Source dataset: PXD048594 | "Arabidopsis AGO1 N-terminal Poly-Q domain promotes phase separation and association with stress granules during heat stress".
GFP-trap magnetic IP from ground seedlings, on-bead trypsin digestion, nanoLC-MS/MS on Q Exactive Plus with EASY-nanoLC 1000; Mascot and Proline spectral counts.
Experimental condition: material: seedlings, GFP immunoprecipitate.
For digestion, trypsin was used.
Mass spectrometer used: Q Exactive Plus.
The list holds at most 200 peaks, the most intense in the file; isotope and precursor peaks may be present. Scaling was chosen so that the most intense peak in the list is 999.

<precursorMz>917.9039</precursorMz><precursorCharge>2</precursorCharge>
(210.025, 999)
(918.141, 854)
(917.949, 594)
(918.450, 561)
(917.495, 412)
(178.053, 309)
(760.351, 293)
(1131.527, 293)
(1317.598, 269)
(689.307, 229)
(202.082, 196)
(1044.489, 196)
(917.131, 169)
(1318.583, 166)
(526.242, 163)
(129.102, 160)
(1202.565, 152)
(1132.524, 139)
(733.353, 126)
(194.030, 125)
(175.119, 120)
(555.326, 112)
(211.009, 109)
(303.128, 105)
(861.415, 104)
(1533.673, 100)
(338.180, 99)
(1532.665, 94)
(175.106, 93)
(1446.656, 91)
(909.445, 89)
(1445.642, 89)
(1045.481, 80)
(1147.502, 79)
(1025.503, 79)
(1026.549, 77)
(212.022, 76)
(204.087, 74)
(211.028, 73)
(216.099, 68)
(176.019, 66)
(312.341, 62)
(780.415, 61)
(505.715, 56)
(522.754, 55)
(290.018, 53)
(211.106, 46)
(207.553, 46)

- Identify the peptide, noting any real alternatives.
    SNTSQDASGNIAYGMYR (very strong, 99%)

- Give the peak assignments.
  175.119 y(1) | 202.082 b(2) | 216.099 NT internal | 303.128 b(3) | 338.180 y(2) | 522.754 y(9)++ | 526.242 y(4) | 689.307 y(5) | 760.351 y(6) | 1044.489 y(9) | 1131.527 y(10) | 1132.524 y(10) 13C | 1202.565 y(11) | 1317.598 y(12) | 1445.642 y(13) | 1446.656 y(13) 13C | 1532.665 y(14) | 1533.673 y(14) 13C

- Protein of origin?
  Uncharacterized protein F15G16.80 (F15G16.80, Q9M369), residues 1201 to 1217; the same sequence is also encoded elsewhere (other genes: 2).